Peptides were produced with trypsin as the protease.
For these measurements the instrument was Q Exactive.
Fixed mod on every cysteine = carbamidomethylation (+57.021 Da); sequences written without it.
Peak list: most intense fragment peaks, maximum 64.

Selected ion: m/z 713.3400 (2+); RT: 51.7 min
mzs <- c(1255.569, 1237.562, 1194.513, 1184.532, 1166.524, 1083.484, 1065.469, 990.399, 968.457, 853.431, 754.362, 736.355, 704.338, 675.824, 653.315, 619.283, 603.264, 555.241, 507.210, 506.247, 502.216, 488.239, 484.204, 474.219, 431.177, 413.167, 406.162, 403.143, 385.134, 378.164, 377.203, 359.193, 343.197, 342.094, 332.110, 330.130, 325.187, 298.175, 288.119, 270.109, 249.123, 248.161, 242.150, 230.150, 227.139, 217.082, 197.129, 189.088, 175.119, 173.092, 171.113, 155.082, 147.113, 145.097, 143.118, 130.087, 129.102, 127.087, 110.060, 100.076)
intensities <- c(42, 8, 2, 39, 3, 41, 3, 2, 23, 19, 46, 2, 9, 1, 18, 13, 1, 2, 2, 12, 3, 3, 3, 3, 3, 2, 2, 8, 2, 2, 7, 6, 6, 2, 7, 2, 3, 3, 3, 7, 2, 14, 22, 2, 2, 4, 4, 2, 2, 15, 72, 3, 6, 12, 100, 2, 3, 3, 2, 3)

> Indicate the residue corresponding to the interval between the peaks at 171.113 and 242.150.
The gap equals 71.037 and corresponds to alanine (A), which has a residue mass of 71.037.

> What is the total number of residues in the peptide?
13 residues long.

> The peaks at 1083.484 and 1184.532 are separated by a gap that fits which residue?
The gap comes to 101.048. The residue that fits is threonine (T), residue mass 101.048.

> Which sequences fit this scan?
GIATDDVTFEETK
P(correct): 99%

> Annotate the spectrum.
129.102 → y1-18
130.087 → y1-17
143.118 → a2
145.097 → int AT-28
147.113 → y1
155.082 → int AT-18
171.113 → b2
173.092 → int AT
189.088 → int TD-28
217.082 → int TD
230.150 → y2-18
242.150 → b3
248.161 → y2
249.123 → int TF
270.109 → int ATD-18
288.119 → int ATD
325.187 → b4-18
330.130 → int DDV
332.110 → int TDD
343.197 → b4
359.193 → y3-18
377.203 → y3
378.164 → int TFE
403.143 → int ATDD
406.162 → int FEE
431.177 → int TDDV
488.239 → y4-18
506.247 → y4
507.210 → int TFEE
555.241 → b6-18
619.283 → y11-18^2
653.315 → y5
675.824 → y12-18^2
704.338 → prec-18^2
736.355 → y6-18
754.362 → y6
853.431 → y7
968.457 → y8
1065.469 → y9-18
1083.484 → y9
1166.524 → y10-18
1184.532 → y10
1237.562 → y11-18
1255.569 → y11

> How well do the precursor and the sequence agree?
Compared with the calculated m/z (713.3408), the error amounts to -1.2 ppm.